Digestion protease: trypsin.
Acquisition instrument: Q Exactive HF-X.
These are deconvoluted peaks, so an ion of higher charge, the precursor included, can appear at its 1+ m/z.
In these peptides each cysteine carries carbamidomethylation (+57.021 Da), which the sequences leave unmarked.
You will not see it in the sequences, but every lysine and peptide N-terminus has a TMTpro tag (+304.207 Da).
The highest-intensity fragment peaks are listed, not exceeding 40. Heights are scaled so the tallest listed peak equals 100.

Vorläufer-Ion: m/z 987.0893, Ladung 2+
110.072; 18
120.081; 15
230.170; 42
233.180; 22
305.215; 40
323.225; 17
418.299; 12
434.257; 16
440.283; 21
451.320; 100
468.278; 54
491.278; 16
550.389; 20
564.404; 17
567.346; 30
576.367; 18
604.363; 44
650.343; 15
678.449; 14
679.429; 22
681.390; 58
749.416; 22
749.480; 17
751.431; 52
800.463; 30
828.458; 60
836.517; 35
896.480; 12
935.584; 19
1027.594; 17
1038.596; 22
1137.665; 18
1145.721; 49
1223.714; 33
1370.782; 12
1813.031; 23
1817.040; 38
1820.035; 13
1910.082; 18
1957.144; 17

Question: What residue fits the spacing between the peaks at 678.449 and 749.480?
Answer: Taking the difference yields 71.031, in agreement with alanine (A), residue mass 71.037.

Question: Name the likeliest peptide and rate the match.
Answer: YVNFPIVSANIK 99%

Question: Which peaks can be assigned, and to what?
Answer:
120.081: immonium F
305.215: intact tag
440.283: a1
451.320: y1
468.278: b1
564.404: y2
567.346: b2
678.449: y3
681.390: b3
749.480: y4
800.463: a4
828.458: b4
836.517: y5
935.584: y6
1038.596: b6
1137.665: b7
1145.721: y8

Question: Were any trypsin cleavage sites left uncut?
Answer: There are none.

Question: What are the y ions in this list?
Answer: y1, y2, y3, y4, y5, y6 and y8.

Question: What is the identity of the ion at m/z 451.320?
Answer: m/z 451.320 corresponds to y1, i.e. the last residue (K), charge 1+.

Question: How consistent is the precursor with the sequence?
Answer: -0.1 ppm, based on a calculated m/z of 987.0894.